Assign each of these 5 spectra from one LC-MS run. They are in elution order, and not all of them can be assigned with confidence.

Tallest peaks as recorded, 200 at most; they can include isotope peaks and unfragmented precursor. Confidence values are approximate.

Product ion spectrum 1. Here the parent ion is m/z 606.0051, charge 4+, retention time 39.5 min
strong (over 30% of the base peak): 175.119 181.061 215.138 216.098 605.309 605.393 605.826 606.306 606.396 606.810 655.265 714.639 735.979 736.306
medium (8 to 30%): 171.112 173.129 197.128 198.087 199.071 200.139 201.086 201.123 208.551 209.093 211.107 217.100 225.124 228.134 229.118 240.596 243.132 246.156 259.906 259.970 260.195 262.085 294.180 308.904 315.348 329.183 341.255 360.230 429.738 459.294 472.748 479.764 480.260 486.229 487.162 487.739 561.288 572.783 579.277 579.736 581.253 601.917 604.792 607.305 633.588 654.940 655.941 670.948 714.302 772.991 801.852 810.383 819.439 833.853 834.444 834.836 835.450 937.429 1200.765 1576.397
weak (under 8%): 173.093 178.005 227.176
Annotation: 294.180 y2 +FK | 480.260 y3 +W | 937.429 y7 | 833.853 y13(2+) | 601.917 y14(3+) +H | 655.265 y15(3+) +C(+57.02) | 735.979 y17(3+) +LE | 216.098 b2 +SQ | 329.183 b3 +L | 198.087 b2-18 | 199.071 b2-17 | 217.100 b2+i
First choice: SQLEC(+57.02)HSDQN(+0.98)M(+15.99)HQAEEWFK (prob. 45%); else SQLEC(+57.02)HSDQ(+0.98)NM(+15.99)HQAEEWFK (prob. 20%); else SQLEC(+57.02)HSDQNM(+15.99)HQAEEWFK via the M+1 peak (prob. 15%)

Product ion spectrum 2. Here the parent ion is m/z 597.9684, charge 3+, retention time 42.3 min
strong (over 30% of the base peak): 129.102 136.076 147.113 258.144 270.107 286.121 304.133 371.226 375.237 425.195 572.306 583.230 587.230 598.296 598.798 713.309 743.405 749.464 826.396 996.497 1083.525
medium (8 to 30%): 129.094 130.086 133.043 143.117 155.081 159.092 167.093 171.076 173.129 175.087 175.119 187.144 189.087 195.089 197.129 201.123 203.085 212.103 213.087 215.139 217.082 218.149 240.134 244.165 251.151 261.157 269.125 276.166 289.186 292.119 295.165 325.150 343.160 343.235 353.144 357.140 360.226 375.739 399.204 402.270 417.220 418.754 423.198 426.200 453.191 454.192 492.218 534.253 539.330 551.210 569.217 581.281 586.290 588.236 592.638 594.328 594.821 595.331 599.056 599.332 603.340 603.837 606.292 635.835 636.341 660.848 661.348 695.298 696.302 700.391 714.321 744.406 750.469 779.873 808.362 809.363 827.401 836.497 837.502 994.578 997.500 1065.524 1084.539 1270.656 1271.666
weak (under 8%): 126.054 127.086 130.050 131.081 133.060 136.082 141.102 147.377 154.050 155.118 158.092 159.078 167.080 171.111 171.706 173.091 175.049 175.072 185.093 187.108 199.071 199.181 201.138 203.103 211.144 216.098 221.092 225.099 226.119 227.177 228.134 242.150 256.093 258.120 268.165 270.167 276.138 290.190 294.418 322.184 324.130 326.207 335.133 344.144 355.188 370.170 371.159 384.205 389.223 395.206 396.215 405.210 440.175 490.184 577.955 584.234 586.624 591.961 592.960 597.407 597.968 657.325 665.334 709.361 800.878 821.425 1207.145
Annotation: 147.113 y1 +K | 218.149 y2 +A | 289.186 y3 +A | 402.270 y4 +L | 539.330 y5 +H | 270.167 y5(2+) | 749.464 y7 +PL | 375.237 y7(2+) | 836.497 y8 +S | 418.754 y8(2+) | 994.578 y10 +GT | 603.340 y12(2+) +PN | 660.848 y13(2+) +D | 155.081 b2 +PG | 270.107 b3 +D | 371.159 b4 +T | 587.230 b6 +TD | 129.102 y1-18 | 130.086 y1-17 | 201.123 y2-17 | 594.328 y12-18(2+) | 594.821 y12-17(2+) | 353.144 b4-18 | 569.217 b6-18 | 127.086 a2 | 343.160 a4 | 591.961 prec-18(3+) | 597.968 prec(3+) | 269.125 PNG internal | 322.184 HLA internal | 370.170 PNGT internal | 290.190 y3+i | 375.739 y7(2+)+i | 588.236 b6+i | 603.837 y12(2+)+i | 661.348 y13(2+)+i | 750.469 y7+i | 837.502 y8+i
First choice: PGDTTDPNGTSPLHLAAK (prob. 99%)
Monoisotopic mass: 1790.8799 Da
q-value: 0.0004

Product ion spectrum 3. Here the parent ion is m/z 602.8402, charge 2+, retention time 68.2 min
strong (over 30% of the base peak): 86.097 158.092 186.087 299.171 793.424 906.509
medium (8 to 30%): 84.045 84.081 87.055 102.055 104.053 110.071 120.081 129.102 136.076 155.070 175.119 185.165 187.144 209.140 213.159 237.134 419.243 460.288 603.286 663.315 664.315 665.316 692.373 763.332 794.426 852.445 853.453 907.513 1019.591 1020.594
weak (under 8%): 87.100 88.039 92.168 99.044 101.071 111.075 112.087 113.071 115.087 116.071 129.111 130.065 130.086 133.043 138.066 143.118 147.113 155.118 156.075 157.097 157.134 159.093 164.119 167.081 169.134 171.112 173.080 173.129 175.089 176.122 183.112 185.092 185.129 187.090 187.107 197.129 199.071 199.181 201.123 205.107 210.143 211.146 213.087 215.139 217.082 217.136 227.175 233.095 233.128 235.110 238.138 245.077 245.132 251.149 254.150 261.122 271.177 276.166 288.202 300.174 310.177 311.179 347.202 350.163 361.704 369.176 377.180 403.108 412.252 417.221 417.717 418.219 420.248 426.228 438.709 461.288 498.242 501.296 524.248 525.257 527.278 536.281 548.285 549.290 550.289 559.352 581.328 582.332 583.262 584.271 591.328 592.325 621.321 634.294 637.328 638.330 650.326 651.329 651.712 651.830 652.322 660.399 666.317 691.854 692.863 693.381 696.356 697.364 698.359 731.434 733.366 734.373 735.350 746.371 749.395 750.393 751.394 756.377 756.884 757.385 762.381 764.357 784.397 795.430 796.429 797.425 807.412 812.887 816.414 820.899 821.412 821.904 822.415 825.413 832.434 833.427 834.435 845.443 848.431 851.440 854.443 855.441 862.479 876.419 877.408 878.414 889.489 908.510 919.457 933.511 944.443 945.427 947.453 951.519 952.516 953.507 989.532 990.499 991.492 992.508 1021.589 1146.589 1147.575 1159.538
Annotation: 175.119 y1 +R | 276.166 y2 +T | 347.202 y3 +A | 460.288 y4 +L | 591.328 y5 +M | 692.373 y6 +T | 793.424 y7 +T | 906.509 y8 +L | 1019.591 y9 +I | 186.087 b2 +(+57.02)-GA | 299.171 b3 +I | 412.252 b4 +L | 889.489 y8-17 | 501.296 y9-18(2+) | 87.055 a1 | 158.092 a2 | 271.177 a3 | 157.134 AI-28 internal | 185.129 AI internal | 187.144 LT-28 internal | 197.129 LT-18 internal | 199.181 IL-28 internal | 215.139 LT internal | 217.136 ML-28 internal | 227.175 IL internal | 233.095 TM internal | 245.132 ML internal | 86.097 imm L/I | 104.053 imm M | 112.087 imm R-17 | 87.100 imm L/I+i | 159.093 a2+i | 176.122 y1+i | 187.090 b2+i | 300.174 b3+i | 461.288 y4+i | 693.381 y6+i | 794.426 y7+i | 795.430 y7+2i | 796.429 y7+3i | 907.513 y8+i | 908.510 y8+2i | 1020.594 y9+i | 1021.589 y9+2i
First choice: (+57.02)-GAILTTMLATR (prob. 70%)

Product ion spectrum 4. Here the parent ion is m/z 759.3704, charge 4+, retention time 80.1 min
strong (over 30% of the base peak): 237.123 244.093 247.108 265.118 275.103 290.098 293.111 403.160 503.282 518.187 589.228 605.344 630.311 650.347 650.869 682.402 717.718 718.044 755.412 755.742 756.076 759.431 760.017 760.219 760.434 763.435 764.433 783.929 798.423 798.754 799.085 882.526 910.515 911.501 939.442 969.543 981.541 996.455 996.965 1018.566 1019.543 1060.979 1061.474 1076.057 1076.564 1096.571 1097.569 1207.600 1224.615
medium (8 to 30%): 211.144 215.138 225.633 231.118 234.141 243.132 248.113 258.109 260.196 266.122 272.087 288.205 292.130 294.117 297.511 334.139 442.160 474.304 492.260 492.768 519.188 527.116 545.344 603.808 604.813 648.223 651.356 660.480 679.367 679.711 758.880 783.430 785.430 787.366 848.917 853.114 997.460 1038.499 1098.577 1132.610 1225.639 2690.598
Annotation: 288.205 y2 +LR | 474.304 y4 +SV | 545.344 y5 +A | 682.402 y6 +H | 882.526 y8 +SL | 969.543 y9 +S | 650.869 y12(2+) +AFL | 783.430 y14(2+) +HQ | 911.501 y16(2+) +QQ | 1018.566 y18(2+) +TI | 679.367 y18(3+) | 1076.057 y19(2+) +D | 717.718 y19(3+) | 1132.610 y20(2+) +L | 755.412 y20(3+) | 798.423 y21(3+) +E | 290.098 b3 +SDS | 272.087 b3-18 | 755.742 y20(3+)+i | 756.076 y20(3+)+2i | 783.929 y14(2+)+i | 798.754 y21(3+)+i | 799.085 y21(3+)+2i | 1076.564 y19(2+)+i
First choice: SDSSTYELDTIQQHQAFLSSLHASVLR via the M+1 peak (prob. 85%)
Monoisotopic mass: 3032.4839 Da

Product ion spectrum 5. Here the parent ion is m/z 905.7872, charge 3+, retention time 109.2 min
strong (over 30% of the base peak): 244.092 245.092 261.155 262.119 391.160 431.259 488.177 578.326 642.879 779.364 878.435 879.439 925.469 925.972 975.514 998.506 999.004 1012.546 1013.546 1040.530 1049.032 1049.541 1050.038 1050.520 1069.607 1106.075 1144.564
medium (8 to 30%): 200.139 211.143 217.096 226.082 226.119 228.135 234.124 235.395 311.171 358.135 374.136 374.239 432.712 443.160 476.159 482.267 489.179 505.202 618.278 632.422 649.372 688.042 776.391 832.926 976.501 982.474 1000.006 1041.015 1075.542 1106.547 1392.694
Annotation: 261.155 y2 +NK | 374.239 y3 +L | 431.259 y4 +G | 578.326 y5 +F | 649.372 y6 +A | 776.391 y14(2+) | 832.926 y15(2+) +L | 925.469 y17(2+) +GQ | 999.004 y18(2+) +F | 1106.075 y20(2+) +IT | 262.119 b2 +FN | 391.160 b3 +E | 505.202 b4 +N | 618.278 b5 +I | 1040.530 y19-18(2+) | 1041.015 y19-17(2+) | 245.092 b2-17 | 374.136 b3-17 | 488.177 b4-17 | 234.124 a2 | 200.139 NI-28 internal | 226.082 NE-18 internal | 228.135 NI internal | 244.092 NE internal | 358.135 NEN internal | 489.179 b4-17+i | 925.972 y17(2+)+i
First choice: FNENITFGQLGTFTHN(+0.98)MLAFGLNK (prob. 65%); else FNENITFGQLGTFTHNMLAFGLNK via the M+1 peak (prob. 15%)
Deamidation and a 13C precursor both add about 1 Da.

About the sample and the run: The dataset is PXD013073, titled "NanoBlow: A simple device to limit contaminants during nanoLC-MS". The sample was taken from Mus musculus. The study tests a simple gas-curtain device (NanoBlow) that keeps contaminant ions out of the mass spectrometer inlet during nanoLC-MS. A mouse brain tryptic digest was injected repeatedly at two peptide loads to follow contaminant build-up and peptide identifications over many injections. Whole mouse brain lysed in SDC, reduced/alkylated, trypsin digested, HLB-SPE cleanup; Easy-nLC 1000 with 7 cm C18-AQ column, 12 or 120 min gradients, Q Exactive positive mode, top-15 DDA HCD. Sample conditions: material: brain tryptic digest; dose: 100 ng peptide injected. Enzyme used for proteolysis: trypsin. Note that the data were acquired on Q Exactive with HCD fragmentation.